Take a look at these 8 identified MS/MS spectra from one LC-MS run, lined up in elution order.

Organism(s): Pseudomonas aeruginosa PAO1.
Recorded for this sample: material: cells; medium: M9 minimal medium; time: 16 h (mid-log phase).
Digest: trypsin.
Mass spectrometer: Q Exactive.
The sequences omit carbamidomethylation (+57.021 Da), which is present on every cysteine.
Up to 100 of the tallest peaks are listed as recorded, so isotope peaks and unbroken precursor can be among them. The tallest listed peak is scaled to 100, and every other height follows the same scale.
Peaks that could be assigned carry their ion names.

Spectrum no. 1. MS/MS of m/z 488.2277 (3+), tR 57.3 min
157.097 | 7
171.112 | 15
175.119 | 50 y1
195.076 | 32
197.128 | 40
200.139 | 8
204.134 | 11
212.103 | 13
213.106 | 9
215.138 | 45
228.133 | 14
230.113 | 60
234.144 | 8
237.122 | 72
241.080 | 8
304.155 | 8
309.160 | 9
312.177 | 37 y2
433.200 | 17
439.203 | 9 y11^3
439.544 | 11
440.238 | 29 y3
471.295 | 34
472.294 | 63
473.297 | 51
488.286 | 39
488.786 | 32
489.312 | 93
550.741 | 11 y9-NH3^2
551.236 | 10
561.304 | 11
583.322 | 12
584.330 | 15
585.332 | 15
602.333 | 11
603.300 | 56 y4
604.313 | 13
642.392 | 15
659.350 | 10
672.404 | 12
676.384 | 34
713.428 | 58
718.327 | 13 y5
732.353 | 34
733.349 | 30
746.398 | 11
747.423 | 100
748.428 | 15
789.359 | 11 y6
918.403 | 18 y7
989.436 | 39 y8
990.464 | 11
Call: FPTQAEADYQHR (confident, 99%)
Modifications: none
Calculated monoisotopic mass: 1461.6637 Da
Error: -1.7 ppm
From protein: RNA helicase (PA3297, Q9HYU6)
Species: Pseudomonas aeruginosa
Neutral mass: 1461.661 Da

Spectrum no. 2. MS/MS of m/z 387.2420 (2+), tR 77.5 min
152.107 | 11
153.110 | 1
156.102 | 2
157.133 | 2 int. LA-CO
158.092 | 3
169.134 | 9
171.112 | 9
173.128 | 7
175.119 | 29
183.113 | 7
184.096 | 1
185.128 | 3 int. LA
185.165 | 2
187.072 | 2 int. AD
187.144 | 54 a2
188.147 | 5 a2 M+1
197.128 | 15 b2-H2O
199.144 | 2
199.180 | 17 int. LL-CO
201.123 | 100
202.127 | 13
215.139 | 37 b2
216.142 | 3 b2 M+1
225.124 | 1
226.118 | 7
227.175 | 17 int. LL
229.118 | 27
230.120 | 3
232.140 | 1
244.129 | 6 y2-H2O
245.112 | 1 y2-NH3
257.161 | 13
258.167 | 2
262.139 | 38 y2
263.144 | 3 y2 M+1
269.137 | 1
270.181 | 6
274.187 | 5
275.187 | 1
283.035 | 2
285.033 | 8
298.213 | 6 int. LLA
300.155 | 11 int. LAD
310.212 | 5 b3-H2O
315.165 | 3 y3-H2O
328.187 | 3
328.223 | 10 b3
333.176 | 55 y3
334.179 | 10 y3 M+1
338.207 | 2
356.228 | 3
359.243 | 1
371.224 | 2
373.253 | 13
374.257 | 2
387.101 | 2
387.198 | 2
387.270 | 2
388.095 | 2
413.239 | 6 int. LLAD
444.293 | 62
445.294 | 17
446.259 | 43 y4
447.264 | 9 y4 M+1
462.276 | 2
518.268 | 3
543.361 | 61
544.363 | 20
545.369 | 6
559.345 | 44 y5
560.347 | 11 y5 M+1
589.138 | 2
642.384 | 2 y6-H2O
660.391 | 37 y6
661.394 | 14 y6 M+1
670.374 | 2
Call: LTLLADK (confident, 99%)
Modifications: none
Calculated monoisotopic mass: 772.4695 Da
Error: -0.0 ppm
From protein: Cytosol aminopeptidase (pepA, O68822)
Species: Pseudomonas aeruginosa
Neutral mass: 772.469 Da
Apparently also in the isolation window: DLVAVVR (2+), giving 175.119 (y1); 229.118 (b2); 274.187 (y2); 328.187 (b3); 373.253 (y3); 444.293 (y4); 543.361 (y5)

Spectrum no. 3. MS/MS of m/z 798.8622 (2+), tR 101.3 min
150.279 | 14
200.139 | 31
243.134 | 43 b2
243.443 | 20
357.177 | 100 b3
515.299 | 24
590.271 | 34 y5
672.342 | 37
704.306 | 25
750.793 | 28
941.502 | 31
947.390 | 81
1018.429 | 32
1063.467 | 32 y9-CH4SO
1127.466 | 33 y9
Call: LENIFENM(ox)GQEEK (probable, 90%)
Modifications: oxidation on M8
Calculated monoisotopic mass: 1595.7137 Da
Error: -2.4 ppm
From protein: Translation initiation factor IF-2 (infB, Q9HV55)
Species: Pseudomonas aeruginosa
Neutral mass: 1595.710 Da

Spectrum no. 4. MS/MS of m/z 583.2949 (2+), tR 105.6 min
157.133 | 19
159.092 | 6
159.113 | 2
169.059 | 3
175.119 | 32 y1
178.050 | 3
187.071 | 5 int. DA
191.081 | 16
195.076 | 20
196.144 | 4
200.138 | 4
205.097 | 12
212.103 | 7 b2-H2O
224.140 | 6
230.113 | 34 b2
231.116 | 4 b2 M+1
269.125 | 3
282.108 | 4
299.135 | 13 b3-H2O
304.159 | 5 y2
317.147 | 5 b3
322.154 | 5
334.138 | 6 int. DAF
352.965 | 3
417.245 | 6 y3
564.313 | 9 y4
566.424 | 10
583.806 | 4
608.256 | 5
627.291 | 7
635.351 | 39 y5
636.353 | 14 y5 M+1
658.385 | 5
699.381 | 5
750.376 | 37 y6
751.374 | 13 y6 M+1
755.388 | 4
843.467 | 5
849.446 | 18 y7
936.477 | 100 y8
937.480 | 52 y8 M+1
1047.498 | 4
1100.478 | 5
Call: TQSVDAFLER (confident, 99%)
Modifications: none
Calculated monoisotopic mass: 1164.5775 Da
Error: -1.9 ppm
From protein: Glutamate dehydrogenase (gdhA, Q9HVJ7)
Species: Pseudomonas aeruginosa
Neutral mass: 1164.575 Da

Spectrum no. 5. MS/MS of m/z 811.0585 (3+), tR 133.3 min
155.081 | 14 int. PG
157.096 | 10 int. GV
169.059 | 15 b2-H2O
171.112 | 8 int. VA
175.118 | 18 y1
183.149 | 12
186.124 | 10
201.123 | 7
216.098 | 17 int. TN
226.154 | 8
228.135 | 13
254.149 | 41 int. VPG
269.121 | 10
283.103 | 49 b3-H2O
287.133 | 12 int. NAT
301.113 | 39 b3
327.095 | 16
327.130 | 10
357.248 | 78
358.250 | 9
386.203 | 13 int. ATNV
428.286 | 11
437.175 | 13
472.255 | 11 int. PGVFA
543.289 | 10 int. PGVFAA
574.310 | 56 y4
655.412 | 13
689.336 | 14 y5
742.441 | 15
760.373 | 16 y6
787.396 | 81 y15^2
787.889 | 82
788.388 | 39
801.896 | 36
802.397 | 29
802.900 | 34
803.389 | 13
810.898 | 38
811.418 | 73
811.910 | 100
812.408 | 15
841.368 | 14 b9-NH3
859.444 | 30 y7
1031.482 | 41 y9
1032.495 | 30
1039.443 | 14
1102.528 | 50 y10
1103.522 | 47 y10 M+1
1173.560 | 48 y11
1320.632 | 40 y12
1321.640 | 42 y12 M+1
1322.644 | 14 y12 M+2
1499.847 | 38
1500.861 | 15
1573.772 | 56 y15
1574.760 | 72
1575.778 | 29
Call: EGNATATNVPGVFAAGDVADHVYR (probable, 90%)
Modifications: none
Calculated monoisotopic mass: 2430.1564 Da
Error: -1.1 ppm
From protein: Thioredoxin reductase (trxB2, Q9I592)
Species: Pseudomonas aeruginosa
Neutral mass: 2430.154 Da

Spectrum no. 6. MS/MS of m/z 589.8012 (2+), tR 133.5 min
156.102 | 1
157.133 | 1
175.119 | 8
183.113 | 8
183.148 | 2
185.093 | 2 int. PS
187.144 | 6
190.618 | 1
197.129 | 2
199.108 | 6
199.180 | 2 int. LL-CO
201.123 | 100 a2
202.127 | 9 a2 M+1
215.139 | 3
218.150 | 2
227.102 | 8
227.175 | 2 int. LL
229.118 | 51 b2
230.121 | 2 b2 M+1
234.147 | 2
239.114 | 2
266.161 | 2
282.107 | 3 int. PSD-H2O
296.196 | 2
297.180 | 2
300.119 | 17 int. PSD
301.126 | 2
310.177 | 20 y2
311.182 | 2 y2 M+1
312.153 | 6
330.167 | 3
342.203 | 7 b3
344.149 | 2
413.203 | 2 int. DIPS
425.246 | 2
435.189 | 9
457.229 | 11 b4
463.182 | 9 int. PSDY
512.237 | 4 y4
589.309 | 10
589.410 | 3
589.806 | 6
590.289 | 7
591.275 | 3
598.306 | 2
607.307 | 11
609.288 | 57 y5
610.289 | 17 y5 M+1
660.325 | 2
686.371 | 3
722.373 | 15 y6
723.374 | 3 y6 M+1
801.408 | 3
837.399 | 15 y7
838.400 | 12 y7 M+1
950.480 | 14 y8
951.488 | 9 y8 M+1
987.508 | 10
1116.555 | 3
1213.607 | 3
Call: DLLDIPSDYK (confident, 99%)
Modifications: none
Calculated monoisotopic mass: 1177.5867 Da
Error: +1.0 ppm
From protein: Phosphoserine aminotransferase (serC, Q9HZ66)
Species: Pseudomonas aeruginosa
Neutral mass: 1177.588 Da

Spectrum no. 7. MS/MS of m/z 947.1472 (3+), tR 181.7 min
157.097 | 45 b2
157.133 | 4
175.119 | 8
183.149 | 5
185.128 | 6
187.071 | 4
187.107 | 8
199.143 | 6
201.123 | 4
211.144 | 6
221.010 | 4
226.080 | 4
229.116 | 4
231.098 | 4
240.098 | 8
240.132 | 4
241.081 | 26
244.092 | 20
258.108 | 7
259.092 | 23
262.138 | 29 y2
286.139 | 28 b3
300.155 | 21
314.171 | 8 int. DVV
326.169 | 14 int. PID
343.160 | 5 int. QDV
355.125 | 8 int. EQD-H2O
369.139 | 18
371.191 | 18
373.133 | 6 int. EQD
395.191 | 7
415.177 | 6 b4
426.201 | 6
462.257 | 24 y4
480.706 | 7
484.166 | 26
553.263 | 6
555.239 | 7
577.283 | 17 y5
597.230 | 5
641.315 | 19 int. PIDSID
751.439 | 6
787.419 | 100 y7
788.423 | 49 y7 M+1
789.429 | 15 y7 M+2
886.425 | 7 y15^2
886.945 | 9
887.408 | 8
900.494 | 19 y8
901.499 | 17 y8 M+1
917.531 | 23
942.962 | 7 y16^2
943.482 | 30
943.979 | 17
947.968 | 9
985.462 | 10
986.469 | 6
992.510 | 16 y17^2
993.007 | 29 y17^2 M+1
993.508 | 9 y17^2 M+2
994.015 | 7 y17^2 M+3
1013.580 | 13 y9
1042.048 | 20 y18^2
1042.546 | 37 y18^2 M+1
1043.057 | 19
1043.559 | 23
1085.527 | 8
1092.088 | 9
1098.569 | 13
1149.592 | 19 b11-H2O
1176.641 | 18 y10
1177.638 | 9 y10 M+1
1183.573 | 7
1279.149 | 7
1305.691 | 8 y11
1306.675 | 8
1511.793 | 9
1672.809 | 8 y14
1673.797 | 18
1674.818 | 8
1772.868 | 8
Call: GVEEQDVVVLVDDHEYLLPIDSIDK (confident, 99%)
Modifications: none
Calculated monoisotopic mass: 2838.4175 Da
Error: +0.8 ppm
From protein: Ribosome maturation factor RimP (rimP, Q9HV53)
Species: Pseudomonas aeruginosa
Neutral mass: 2838.420 Da

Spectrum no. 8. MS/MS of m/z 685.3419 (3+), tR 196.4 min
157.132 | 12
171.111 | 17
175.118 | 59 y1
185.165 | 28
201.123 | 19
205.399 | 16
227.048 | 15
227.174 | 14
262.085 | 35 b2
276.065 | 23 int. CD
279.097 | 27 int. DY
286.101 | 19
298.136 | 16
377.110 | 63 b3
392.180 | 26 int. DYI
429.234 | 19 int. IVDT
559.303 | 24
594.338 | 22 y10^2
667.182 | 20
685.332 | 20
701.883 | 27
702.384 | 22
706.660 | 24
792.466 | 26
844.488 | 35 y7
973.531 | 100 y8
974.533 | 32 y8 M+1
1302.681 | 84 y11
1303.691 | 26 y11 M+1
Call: TCDYIVDTIEALKELDR (probable, 90%)
Modifications: only the fixed ones
Calculated monoisotopic mass: 2053.0038 Da
Error: +0.0 ppm
From protein: Probable glyceraldehyde-3-phosphate dehydrogenase (PA2323, Q9I1F5)
Species: Pseudomonas aeruginosa
Neutral mass: 2053.004 Da